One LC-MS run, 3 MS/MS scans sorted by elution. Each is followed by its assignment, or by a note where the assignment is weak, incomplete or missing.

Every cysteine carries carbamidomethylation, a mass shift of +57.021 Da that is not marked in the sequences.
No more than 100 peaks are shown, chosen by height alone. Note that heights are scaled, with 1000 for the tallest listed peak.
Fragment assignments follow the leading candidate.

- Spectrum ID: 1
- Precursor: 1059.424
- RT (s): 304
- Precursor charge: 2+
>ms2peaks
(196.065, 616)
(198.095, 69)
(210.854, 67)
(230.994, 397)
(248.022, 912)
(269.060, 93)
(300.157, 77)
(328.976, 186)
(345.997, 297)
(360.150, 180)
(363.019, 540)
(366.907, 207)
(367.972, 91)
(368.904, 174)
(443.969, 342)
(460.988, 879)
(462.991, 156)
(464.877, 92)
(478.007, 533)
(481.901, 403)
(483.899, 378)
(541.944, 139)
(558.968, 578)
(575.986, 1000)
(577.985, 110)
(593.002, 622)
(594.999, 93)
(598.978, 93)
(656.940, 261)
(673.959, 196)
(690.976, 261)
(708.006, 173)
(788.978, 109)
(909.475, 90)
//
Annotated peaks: no ion series assigned
Top candidate: no confident match
Neutral mass: 2116.833 Da

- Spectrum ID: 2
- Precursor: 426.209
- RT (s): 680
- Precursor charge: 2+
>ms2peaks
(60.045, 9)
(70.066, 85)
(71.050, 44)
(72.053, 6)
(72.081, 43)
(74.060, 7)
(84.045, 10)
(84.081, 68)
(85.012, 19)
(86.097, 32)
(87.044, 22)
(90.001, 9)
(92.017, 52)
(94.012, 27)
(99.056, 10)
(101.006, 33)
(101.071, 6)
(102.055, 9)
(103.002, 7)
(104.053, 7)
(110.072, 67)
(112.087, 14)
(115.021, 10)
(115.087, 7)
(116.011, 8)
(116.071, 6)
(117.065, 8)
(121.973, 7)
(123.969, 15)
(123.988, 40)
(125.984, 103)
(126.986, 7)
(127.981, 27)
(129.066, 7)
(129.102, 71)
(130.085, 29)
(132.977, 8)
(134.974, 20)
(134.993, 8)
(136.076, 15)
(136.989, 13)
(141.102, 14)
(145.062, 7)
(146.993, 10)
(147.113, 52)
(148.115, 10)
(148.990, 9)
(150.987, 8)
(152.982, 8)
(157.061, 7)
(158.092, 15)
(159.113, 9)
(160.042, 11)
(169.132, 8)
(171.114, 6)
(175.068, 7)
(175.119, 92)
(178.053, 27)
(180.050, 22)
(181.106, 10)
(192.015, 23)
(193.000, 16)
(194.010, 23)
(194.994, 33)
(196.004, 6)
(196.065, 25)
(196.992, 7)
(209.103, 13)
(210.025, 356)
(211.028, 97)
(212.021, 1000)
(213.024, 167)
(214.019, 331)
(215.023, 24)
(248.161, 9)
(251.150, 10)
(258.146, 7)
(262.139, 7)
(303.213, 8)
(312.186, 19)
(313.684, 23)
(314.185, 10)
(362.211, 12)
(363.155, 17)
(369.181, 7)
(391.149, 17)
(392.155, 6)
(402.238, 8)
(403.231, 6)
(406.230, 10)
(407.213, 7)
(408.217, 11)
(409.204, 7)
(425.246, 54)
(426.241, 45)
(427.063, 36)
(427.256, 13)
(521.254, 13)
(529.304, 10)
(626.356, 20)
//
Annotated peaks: 147.113 is y1 +K; 248.161 is y2 +T; 406.230 is y4 +SA; 521.254 is y5 +D; 145.062 is b2 +GS; 129.102 is y1-H2O; 130.085 is y1-NH3; 117.065 is a2; 60.045 is imm(S); 72.081 is imm(V); 74.060 is imm(T); 84.081 is imm(K-NH3); 148.115 is y1 M+1
Top candidate: GSSVDSATK
Probability: 45%
Also possible: anything else (55%)
Neutral mass: 850.403 Da

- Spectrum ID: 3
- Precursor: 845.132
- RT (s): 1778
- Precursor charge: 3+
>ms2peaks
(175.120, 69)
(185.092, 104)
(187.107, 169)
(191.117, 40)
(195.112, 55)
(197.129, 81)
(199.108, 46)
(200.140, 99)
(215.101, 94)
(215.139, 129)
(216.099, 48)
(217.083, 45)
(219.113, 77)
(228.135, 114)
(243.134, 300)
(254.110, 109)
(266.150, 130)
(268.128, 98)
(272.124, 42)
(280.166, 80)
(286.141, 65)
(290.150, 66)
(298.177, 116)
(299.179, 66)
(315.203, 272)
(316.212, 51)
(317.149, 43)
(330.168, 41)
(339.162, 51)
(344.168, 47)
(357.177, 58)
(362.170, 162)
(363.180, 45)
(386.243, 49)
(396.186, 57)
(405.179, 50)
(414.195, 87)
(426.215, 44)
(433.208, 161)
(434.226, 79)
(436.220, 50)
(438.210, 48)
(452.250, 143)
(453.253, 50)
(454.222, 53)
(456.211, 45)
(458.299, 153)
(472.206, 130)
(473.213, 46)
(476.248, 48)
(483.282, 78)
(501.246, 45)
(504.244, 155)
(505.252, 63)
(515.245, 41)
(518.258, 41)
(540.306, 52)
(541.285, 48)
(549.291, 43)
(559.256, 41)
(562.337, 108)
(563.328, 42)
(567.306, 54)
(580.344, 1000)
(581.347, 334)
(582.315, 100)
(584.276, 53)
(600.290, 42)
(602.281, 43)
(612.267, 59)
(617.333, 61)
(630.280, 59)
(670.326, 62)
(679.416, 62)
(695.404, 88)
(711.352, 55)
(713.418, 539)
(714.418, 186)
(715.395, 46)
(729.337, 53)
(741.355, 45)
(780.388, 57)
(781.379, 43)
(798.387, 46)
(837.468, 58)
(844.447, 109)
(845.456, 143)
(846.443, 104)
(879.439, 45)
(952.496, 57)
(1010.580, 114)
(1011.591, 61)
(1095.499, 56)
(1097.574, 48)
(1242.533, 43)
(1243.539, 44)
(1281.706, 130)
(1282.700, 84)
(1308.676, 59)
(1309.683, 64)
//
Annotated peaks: 458.299 is y4; 713.418 is y7 +PGT; 1010.580 is y10 +PSI; 1281.706 is y13 +PSS; 243.134 is b2 +IE; 695.404 is y7-H2O; 540.306 is y11-H2O++; 215.139 is a2; 714.418 is y7 M+1; 1011.591 is y10 M+1; 1282.700 is y13 M+1
Top candidate: IEIPVTPTSQSVPSSPSIPGTPTLK
Probability: 65%
Also possible: anything else (35%)
Neutral mass: 2532.374 Da
Probable second peptide in the scan: DVFAALGSPAPATGASGQASELAPSTADSAVPPAPAK (4+, m/z 845.18): 215.101 is b2; 315.203 is y3; 362.170 is b3; 433.208 is b4; 504.244 is b5; 580.344 is y6; 679.416 is y7; 1308.676 is y14

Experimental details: Sample origin: Mus musculus. The study asks how diabetes changes the retinal proteome and O-glycoproteome in mice. Retinas from streptozotocin-induced diabetic and vehicle-treated control mice were taken 12 weeks after injection and analysed by global GeLC-MS/MS proteomics, with a separate O-glycan enriched workflow. Experimental condition: strain: C57BL/6J; material: retina; extract: global proteome (no glycan enrichment). Protease for the digest: trypsin. The instrument was LTQ Orbitrap Velos, and the fragmentation method was HCD.